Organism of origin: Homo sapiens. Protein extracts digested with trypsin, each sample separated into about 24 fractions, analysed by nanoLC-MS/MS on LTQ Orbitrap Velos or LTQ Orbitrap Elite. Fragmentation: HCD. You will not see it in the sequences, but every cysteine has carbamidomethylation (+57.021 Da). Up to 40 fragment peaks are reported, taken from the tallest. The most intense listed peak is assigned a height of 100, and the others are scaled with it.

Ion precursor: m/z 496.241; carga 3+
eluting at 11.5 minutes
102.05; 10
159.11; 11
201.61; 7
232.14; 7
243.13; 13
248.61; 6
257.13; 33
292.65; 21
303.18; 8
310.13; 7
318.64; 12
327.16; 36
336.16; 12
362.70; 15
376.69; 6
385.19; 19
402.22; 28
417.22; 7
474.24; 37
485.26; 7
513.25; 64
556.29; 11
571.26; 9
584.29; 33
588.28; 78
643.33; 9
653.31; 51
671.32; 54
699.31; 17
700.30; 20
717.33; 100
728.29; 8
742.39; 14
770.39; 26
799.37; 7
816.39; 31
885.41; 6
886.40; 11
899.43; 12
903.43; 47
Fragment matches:
102.05,imm. E
232.14,y2
248.61,b5-NH3^2
257.13,b5^2
292.65,b6^2
303.18,y3
327.16,b7-H2O^2
336.16,b7^2
376.69,b8-H2O^2
385.19,b4
417.22,y4
474.24,y5
485.26,a5
513.25,b5
556.29,a6
571.26,y6-NH3
584.29,b6
588.28,y6
643.33,a7
653.31,b7-H2O
671.32,b7
699.31,y7-H2O
700.30,y7-NH3
717.33,y7
742.39,a8
770.39,b8
799.37,y8-NH3
816.39,y8
885.41,y9-H2O
886.40,y9-NH3
899.43,b9
903.43,y9
Call: RGGNQASVENGNAGR
Posterior probability: 99%
Modified residues: none | Elemental formula: C56H95N25O23 | Calculated mass: 1485.7033 Da | Share of listed intensity explained: 89% | Bonds covered: 10 of 14 | Protein match: Extracellular superoxide dismutase [Cu-Zn] (SOD3, P08294) | Protein positions: 189-203 | Order taken from the database: R1-N4, G14-R15